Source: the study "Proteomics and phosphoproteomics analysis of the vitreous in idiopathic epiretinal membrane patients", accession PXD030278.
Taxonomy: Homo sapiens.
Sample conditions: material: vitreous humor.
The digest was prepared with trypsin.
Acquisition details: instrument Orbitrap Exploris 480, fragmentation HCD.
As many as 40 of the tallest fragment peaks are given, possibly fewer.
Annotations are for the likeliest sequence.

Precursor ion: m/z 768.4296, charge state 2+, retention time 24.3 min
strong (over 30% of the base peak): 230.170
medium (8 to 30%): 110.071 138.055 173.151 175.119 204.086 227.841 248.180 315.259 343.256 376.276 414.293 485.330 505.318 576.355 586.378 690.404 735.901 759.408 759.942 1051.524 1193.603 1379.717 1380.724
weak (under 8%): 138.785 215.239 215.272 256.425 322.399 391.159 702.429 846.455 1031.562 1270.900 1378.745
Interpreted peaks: 230.170 intact tag; 376.276 y1; 343.256 b1; 315.259 a1; 1193.603 y9; 586.378 b4; 414.293 b2; 690.404 y4; 576.355 y3; 1051.524 y7; 485.330 b3; 505.318 y2; 846.455 b6
Ranked matches:
- (+229.16)-IAATMENAQ(+0.98)K(+229.16), 99%
Modified residues: a TMT 6/10/11-plex tag on the N-terminus, deamidation on Q9 and a TMT 6/10/11-plex tag on K10 | Error: +1.0 ppm | Intensity explained: 56% | Backbone bonds with an ion: 8 of 9 | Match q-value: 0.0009 | From protein: Maltose/maltodextrin-binding periplasmic protein (malE, P0AEX9) | Species: Escherichia coli | Precursor neutral mass: 1534.845 Da